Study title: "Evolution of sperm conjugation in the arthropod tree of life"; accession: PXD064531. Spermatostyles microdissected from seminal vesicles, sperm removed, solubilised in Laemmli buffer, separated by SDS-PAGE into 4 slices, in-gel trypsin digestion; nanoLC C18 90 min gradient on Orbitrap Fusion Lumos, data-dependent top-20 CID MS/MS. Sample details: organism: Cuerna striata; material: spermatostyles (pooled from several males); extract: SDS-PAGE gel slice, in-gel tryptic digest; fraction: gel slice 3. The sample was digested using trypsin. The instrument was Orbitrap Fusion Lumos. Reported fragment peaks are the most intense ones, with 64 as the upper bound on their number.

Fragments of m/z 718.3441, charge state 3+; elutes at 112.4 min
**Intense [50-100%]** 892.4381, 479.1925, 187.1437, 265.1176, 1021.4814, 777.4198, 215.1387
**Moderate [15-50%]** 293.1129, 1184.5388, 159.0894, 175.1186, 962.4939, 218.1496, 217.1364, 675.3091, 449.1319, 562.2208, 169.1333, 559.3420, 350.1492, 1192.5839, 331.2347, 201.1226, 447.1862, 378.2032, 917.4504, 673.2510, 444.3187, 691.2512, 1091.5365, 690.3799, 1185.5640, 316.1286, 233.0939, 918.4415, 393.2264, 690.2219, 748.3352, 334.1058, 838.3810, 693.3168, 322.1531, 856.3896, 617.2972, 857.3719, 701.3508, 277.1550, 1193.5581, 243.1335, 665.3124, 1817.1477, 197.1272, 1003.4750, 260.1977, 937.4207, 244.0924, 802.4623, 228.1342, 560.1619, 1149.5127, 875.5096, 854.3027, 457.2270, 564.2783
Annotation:
159.0894 → immonium W
187.1437 → a2
197.1272 → b2-H2O
201.1226 → y2-NH3
215.1387 → b2
218.1496 → y2
265.1176 → int. EY-CO
277.1550 → int. LY
293.1129 → int. EY
316.1286 → int. WE
322.1531 → int. YW-CO
331.2347 → y3
334.1058 → int. DSM
350.1492 → int. YW
378.2032 → b3
444.3187 → y4
447.1862 → int. SMDL
449.1319 → int. DSMD
479.1925 → int. YWE
559.3420 → y5
564.2783 → b4
675.3091 → b5-H2O
690.3799 → y6
693.3168 → b5
777.4198 → y7
838.3810 → b6-H2O
856.3896 → b6
892.4381 → y8
1003.4750 → y9-H2O
1021.4814 → y9
1184.5388 → y10
Putative peptide: TLYWEYIYEDSMDLIAK
How sure: near certain
Formula: C101H145N19O31S
Theoretical neutral mass: 2152.0075 Da
Mass error: +1.4 ppm
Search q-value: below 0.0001
Protein match: Citrate synthase (g.23397, A0A1B6FW63)
Measured neutral mass: 2152.010 Da
Stretches of unproven order: T1-L2, A16-K17